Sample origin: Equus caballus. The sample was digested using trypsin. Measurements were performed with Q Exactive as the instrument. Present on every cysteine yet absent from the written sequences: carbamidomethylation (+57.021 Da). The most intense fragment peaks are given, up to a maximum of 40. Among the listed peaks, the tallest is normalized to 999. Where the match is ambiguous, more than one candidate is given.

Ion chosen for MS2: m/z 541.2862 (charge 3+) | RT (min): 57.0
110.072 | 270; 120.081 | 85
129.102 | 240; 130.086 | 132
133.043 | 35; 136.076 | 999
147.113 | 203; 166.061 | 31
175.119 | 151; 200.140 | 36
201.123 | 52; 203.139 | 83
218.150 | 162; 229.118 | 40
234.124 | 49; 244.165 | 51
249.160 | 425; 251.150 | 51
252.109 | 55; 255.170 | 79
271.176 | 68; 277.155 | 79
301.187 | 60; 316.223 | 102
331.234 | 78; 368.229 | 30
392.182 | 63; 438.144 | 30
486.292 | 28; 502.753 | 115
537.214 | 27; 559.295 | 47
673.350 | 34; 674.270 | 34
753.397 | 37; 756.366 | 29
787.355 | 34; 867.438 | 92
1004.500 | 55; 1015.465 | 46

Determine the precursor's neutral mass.
The neutral mass is 1620.837 Da, from (m/z − 1.00728) × 3.

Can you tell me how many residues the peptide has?
It contains 13 residues.

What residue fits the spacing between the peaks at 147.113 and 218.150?
The interval measures 71.037 and matches alanine (A), residue mass 71.037.

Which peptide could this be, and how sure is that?
#1 LYLDIHNYCVLAK | 0.98

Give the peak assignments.
Imm-Y at 136.076, a(2) at 249.160, Imm-H at 110.072, y(1)-H2O at 129.102, y(1) at 147.113, y(2) at 218.150, y(1)-NH3 at 130.086, y(8)++ at 502.753, y(7) at 867.438, b(2) at 277.155, y(3) at 331.234, internal YLD at 392.182, internal HN at 252.109, y(8) at 1004.500, y(2)-NH3 at 201.123, internal IH at 251.150, y(9)++ at 559.295, internal LD at 229.118, y(6) at 753.397, y(2)-H2O at 200.140, Imm-C(cam) at 133.043, y(11)++ at 673.350, internal NYC at 438.144, internal NYCV at 537.214

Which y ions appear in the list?
y1, y2, y3, y6, y7, y8, y9 and y11.

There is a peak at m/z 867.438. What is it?
m/z 867.438: y(7), the last 7 residues (NYCVLAK), charge 1+.